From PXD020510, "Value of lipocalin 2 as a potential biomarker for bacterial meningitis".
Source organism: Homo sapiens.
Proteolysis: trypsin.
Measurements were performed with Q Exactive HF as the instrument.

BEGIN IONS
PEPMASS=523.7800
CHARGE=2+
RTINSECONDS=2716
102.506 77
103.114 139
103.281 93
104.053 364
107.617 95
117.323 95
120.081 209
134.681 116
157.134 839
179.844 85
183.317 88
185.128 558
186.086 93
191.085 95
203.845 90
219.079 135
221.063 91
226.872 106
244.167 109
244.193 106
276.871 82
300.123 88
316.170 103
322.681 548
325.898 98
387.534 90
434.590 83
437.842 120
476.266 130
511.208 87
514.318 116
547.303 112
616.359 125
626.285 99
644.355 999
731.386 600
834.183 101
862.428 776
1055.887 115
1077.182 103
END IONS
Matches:
1. ALMSPAGMLR | near certain
Modifications: none; Theoretical neutral mass: 1045.5413 Da; Share of listed intensity explained: 64%; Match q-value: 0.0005; Protein: ICOS ligand (ICOSLG, O75144); Residues: 84-93; Measured neutral mass: 1045.545 Da; Order taken from the database: A1-L2, G7-R10
Assignments:
  476.266 y4
  547.303 y5
  644.355 y6
  322.681 y6^2+
  731.386 y7
  862.428 y8
  185.128 b2
  316.170 b3
  157.134 a2
  191.085 int. MS-CO
  219.079 int. MS
  104.053 Imm-M